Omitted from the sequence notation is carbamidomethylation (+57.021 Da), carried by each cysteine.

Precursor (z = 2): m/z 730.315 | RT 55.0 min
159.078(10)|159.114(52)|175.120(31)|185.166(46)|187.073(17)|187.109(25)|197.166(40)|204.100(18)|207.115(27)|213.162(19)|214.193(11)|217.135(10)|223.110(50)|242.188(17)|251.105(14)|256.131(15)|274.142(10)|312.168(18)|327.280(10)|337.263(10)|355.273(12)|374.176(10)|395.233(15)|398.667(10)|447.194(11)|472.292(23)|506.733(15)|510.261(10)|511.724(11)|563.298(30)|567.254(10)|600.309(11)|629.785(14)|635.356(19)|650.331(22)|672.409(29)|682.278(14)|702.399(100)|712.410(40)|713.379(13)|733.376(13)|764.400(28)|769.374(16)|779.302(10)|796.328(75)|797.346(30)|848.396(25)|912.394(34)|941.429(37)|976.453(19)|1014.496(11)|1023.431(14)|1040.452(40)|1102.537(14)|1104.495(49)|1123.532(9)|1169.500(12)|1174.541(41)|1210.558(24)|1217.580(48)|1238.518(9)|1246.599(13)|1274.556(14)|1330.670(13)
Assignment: SDQVHDNPFESAN, 0.99
Modifications: none
Calculated monoisotopic mass: 1458.6012 Da
Backbone bonds with an ion: 7 of 12
From protein: NADP-dependent oxidoreductase domain-containing protein (A0A8R2M1B2)
Taxon: Bombyx mori
Annotation:
y2-NH3 187.073
y2 204.100
b7^2 398.667
b8^2 447.194
b9-H2O^2 511.724
b5 567.254
b6 682.278
b7-NH3 779.302
b7 796.328
b9-NH3 1023.431
b9 1040.452
b10 1169.500
b11-H2O 1238.518

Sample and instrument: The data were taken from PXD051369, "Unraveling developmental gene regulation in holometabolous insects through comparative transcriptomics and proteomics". The sample under study is from Bombyx mori. Sample details: material: whole animal; time: egg, freshly laid (white); stage: egg. Cleaved with trypsin. Setup: Orbitrap Exploris 480, HCD.